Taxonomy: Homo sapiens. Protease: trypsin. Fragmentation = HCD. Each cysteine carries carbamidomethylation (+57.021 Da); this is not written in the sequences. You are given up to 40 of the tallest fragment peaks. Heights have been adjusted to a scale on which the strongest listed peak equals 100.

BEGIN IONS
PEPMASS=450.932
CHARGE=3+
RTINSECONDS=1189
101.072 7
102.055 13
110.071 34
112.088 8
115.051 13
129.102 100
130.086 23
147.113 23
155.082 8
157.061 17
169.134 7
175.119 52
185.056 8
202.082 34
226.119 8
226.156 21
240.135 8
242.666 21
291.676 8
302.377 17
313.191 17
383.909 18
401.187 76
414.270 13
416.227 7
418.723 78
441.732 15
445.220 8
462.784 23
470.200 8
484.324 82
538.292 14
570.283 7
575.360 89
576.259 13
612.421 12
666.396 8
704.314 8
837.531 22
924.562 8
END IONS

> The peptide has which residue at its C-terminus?
Arginine (R)

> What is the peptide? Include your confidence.
1. SNPKSPQKPIVR - 0.99

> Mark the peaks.
101.07 (Imm-Q), 112.09 (Imm-R-NH3), 175.12 (y1), 185.06 (b2-NH3), 202.08 (b2), 242.67 (y4²⁺), 383.91 (y10³⁺), 462.78 (y8²⁺), 484.32 (y4), 575.36 (y10²⁺), 612.42 (y5), 666.40 (internal PKSPQK), 837.53 (y7), 924.56 (y8)